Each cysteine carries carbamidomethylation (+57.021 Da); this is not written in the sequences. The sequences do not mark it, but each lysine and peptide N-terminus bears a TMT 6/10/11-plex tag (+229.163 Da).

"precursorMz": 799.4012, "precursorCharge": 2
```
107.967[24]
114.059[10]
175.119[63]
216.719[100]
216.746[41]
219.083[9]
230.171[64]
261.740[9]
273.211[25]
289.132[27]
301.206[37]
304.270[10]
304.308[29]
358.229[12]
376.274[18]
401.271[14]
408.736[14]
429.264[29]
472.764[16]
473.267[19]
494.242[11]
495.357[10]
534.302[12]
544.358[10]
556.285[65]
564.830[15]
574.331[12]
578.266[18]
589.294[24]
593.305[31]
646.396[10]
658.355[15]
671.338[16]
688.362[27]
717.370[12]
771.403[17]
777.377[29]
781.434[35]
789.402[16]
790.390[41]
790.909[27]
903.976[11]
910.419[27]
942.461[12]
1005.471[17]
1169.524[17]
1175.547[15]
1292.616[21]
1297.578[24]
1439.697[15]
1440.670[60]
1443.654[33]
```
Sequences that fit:
1. AGACVTSESTVMR (almost certain, 99%)
Mods: only the fixed ones; Calculated mass: 1596.7803 Da; Error: +4.7 ppm
Identified fragments: 175.119 = y(1), 230.171 = whole tag, 273.211 = a(1), 289.132 = y(2)-NH3, 301.206 = b(1), 358.229 = b(2), 401.271 = a(3), 429.264 = b(3), 589.294 = b(4), 593.305 = y(5), 688.362 = b(5), 771.403 = b(6)-H2O, 789.402 = b(6), 790.390 = parent-H2O(2+), 910.419 = y(8), 1005.471 = b(8), 1169.524 = y(10), 1175.547 = b(10)-H2O, 1292.616 = b(11), 1297.578 = y(12)

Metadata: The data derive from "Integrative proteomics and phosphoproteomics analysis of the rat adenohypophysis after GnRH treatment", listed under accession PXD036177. Sample source (organism): Rattus norvegicus. The sample: material: adenohypophysis; multiplexed conditions: negative control and GnRH (gonadorelin) treated. Digested with trypsin. Instrument: Q Exactive HF (fragmentation by HCD).